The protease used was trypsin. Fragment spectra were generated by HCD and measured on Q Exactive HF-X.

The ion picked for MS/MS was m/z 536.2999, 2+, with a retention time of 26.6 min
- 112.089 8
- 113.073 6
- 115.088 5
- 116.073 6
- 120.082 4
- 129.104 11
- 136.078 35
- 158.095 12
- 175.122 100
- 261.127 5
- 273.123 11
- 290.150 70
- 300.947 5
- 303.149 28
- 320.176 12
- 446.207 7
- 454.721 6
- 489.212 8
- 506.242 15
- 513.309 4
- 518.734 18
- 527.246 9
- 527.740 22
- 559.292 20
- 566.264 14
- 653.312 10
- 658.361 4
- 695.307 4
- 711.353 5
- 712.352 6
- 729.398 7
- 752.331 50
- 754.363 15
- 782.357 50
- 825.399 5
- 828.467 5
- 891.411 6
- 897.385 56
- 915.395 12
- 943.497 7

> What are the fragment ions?
  175.122 y1+
  559.292 y5+
  158.095 y1-NH3+
  112.089 Imm-R-NH3
  729.398 y7+
  943.497 y9+
  828.467 y8+
  658.361 y6+
  513.309 b5+

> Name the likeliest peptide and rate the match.
KDVAVPGTER (prob. 0.99)
Looks chimeric with: YRGEFEDR, charge 2, m/z 536.25; its peaks: y2+ 290.150, b2+ 320.176, b4+ 506.242, y4+ 566.264, b5+ 653.312, y5+ 695.307, y6+ 752.331, b6+ 782.357, b7+ 897.385